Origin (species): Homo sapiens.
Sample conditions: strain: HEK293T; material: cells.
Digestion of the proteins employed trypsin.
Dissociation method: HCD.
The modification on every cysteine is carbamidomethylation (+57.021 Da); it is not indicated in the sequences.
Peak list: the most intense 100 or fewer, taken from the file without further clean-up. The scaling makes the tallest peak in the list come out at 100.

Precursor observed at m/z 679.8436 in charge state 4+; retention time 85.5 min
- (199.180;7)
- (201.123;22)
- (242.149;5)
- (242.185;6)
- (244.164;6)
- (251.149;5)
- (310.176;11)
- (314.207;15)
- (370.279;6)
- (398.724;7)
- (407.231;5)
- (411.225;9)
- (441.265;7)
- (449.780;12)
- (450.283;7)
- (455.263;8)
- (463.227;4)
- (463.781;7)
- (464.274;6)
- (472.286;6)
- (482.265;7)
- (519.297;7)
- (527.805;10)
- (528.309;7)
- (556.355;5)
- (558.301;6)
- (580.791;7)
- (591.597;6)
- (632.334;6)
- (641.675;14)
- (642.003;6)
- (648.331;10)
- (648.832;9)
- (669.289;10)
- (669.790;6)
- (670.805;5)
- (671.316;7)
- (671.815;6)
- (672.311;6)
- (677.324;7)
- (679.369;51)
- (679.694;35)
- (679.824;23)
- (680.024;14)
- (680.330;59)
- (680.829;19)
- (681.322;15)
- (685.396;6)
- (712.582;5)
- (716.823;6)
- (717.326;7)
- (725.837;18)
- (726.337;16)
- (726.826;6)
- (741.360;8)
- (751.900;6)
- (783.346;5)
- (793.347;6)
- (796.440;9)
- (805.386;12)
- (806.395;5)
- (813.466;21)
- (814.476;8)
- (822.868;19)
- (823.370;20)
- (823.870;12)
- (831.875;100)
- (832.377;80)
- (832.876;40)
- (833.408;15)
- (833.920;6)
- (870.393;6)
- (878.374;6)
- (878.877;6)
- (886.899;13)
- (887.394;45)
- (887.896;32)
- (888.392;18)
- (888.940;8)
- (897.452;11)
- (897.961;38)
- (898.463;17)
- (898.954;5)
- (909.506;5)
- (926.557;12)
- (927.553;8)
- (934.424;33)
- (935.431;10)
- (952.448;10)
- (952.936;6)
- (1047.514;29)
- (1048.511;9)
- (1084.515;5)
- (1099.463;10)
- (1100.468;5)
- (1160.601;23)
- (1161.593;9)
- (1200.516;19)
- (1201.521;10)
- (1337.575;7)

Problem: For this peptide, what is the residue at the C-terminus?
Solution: It is lysine (K).

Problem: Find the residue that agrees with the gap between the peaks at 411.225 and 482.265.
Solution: gap=71.040; residue=alanine (A); residue mass=71.037

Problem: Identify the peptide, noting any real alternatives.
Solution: KKIWEQIQPDLHTNDECVATYK, 99%

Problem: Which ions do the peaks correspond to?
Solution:
  242.149 int. QI
  242.185 int. KI
  251.149 int. LH
  310.176 y2
  370.279 b3
  398.724 b6-NH3++
  407.231 b6++
  411.225 y3
  455.263 b7-NH3++
  463.227 int. PDLH
  463.781 b7++
  482.265 y4
  519.297 b8-NH3++
  527.805 b8++
  528.309 b8++ M+1
  556.355 b4
  669.289 y11++
  669.790 y11++ M+1
  685.396 b5
  716.823 y12-H2O++
  717.326 y12-NH3++
  725.837 y12++
  726.337 y12++ M+1
  741.360 y6
  783.346 y13++
  796.440 b6-NH3
  813.466 b6
  814.476 b6 M+1
  822.868 y14-H2O++
  823.370 y14-H2O++ M+1
  823.870 y14-H2O++ M+2
  831.875 y14++
  832.377 y14++ M+1
  832.876 y14++ M+2
  870.393 y7
  886.899 y15-H2O++
  887.394 y15-NH3++
  887.896 y15-NH3++ M+1
  888.392 y15-NH3++ M+2
  909.506 b7-NH3
  926.557 b7
  927.553 b7 M+1
  952.448 y16++
  1099.463 y9
  1100.468 y9 M+1
  1200.516 y10
  1201.521 y10 M+1
  1337.575 y11